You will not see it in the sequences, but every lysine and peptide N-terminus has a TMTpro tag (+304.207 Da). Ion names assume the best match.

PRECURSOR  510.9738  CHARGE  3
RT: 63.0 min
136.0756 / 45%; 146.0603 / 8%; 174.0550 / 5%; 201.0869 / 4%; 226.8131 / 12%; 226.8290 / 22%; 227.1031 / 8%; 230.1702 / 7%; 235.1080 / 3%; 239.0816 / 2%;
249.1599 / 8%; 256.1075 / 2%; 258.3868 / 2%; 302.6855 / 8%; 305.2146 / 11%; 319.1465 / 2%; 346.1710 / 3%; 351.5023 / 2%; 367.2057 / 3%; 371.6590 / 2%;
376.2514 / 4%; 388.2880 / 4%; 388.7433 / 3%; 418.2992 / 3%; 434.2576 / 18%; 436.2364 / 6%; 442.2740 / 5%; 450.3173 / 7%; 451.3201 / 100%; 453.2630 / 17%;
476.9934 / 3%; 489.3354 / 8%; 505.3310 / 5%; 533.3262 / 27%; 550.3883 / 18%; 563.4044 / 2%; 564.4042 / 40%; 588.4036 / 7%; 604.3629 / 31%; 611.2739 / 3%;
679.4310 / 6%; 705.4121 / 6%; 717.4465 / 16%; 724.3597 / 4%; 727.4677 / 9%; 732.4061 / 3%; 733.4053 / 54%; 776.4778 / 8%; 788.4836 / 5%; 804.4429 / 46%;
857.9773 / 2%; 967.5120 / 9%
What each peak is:
m/z 451.3201: y1
m/z 564.4042: y2
m/z 727.4677: y3
m/z 434.2576: b1
m/z 533.3262: b2
m/z 604.3629: b3
m/z 733.4053: b4
m/z 804.4429: b5
m/z 967.5120: b6
m/z 505.3310: a2
m/z 705.4121: a4
m/z 201.0869: internal AE
m/z 235.1080: internal AY
m/z 136.0756: immonium Y
m/z 305.2146: whole tag
Best match: EVAEAYLK
Match confidence: 99%
Modified residues: only the fixed ones; Elemental formula: C58[13C]14H117N11[15N]4O20; Calculated monoisotopic mass: 1529.8950 Da; Explained intensity: 64%; Bond coverage: 7 of 7; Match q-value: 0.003; Order not fixed by the main ion series: none

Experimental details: The protein sample was treated with trypsin for digestion. Spectrometer: Orbitrap Fusion Lumos.